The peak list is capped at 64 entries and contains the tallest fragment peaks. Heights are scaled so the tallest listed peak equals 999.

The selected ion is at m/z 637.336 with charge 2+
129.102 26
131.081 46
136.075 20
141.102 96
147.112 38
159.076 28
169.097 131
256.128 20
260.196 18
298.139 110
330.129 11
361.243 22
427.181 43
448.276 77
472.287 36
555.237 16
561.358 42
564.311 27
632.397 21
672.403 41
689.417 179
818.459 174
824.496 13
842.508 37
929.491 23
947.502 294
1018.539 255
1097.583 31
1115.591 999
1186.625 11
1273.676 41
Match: ASPSPSSITDAIK
Confidence in the match: probable, 90%
Mods: none | Calculated mass: 1272.6561 Da | Explained intensity: 50%
Ion assignments: {"147.112": "y1+", "260.196": "y2+", "1018.539": "y10+", "1115.591": "y11+", "159.076": "b2+", "256.128": "b3+", "129.102": "y1-H2O+", "1097.583": "y11-H2O+", "131.081": "a2+"}

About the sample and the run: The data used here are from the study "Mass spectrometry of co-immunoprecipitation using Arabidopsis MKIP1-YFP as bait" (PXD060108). The sample was obtained from Arabidopsis thaliana. Recorded for this sample: strain: Col-0; extract: anti-YFP co-immunoprecipitate. Digestion protease: trypsin. Acquisition instrument: Q Exactive. These are deconvoluted peaks, so an ion of higher charge, the precursor included, can appear at its 1+ m/z.